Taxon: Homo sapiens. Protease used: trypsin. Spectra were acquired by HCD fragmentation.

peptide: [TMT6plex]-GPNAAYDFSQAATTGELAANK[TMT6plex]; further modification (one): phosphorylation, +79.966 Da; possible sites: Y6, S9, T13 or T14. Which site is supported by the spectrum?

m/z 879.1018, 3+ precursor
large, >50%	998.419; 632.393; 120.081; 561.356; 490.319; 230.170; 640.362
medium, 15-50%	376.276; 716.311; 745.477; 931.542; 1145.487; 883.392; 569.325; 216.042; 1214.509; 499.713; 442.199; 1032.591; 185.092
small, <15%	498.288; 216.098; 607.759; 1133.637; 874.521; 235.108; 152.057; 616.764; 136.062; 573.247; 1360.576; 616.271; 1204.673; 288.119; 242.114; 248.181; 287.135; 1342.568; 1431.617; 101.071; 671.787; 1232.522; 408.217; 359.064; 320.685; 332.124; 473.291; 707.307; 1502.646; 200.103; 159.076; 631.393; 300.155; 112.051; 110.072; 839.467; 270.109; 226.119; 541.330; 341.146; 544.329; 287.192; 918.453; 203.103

The evidence from b6 at 883.392, b7 at 998.419 and b8 at 1145.487 fits Y6 and not S9. There is a fit between b6 at 883.392, b7 at 998.419 and b8 at 1145.487 and Y6, and none between b6 at 883.392, b7 at 998.419 and b8 at 1145.487 and T13. Putting the modification on Y6 matches b6 at 883.392, b7 at 998.419 and b8 at 1145.487; putting it on T14 does not. The site is Y6, and the peptide is written [TMT6plex]-GPNAAY[Phospho]DFSQAATTGELAANK[TMT6plex].

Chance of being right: 99%
Peak labels: b7 998.419, y4 632.393, immonium F 120.081, y3 561.356, y2 490.319, whole tag 230.170, b5 640.362, y1 376.276, y5 745.477, y7 931.542, b8 1145.487, b6 883.392, b4 569.325, immonium Y(ph) 216.042, b9-H2O 1214.509, y8 1032.591, int(TT-H2O) 185.092, b3 498.288, int(SQ) 216.098, y9 1133.637, y6 874.521, int(FS) 235.108, b10 1360.576, y10 1204.673, int(TGE) 288.119, int(SQA) 287.135, b10-H2O 1342.568, b11 1431.617, immonium Q 101.071, b9 1232.522, int(Y[Phospho]D) 359.064, y2-NH3 473.291, b12 1502.646, int(QA) 200.103, int(TG) 159.076, int(GEL) 300.155, int(TGE-H2O) 270.109, a4 541.330, y3-NH3 544.329, b1 287.192, int(TT) 203.103